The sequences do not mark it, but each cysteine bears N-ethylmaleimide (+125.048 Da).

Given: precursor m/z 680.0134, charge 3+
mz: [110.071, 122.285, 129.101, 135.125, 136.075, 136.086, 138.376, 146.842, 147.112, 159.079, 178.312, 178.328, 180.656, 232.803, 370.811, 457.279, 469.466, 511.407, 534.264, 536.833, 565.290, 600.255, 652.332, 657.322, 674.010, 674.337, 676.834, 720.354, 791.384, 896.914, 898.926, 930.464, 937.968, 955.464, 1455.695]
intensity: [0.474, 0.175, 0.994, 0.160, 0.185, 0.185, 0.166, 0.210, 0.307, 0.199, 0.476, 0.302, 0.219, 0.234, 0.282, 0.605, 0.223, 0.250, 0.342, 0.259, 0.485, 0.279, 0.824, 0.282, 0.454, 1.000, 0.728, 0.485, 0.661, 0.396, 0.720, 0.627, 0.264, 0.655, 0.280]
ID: KLEDLSPSTHNMEVPNVK
Conf.: confident
Chemical formula: C87H144N24O30S
Precursor mass error: -0.8 ppm
Share of listed intensity explained: 61%
Bonds covered: 9 of 17
Protein match: Eukaryotic translation initiation factor 5A (B0I71DRAFT_147994, A0A1D8NA15)
Protein's organism: Yarrowia lipolytica
Precursor neutral mass: 2037.018 Da
Residues whose order the peaks leave open: E3-L5, P7-T9, N11-V14, P15-N16
Annotated peaks: immonium H 110.071, y1-H2O 129.101, y1 147.112, y4 457.279, y9(2+) 534.264, prec-H2O(3+) 674.010, prec-NH3(3+) 674.337, y12(2+) 676.834, y13(2+) 720.354, b14(2+) 791.384, b16(2+) 896.914, y16(2+) 898.926, y8 930.464, b17-NH3(2+) 937.968, y17(2+) 955.464

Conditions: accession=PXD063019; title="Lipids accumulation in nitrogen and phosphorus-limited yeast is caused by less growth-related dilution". Species in the dataset: Yarrowia lipolytica and Rhodotorula toruloides. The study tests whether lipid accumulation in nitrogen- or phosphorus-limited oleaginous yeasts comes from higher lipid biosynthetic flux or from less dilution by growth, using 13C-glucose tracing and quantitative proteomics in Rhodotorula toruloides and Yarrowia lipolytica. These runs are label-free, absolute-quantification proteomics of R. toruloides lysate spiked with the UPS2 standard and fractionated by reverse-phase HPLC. Sample details: strain: IFO0880; material: cells; method: label-free data-dependent acquisition, Orbitrap Fusion Lumos. Digestion: trypsin. For these spectra the fragmentation method was HCD.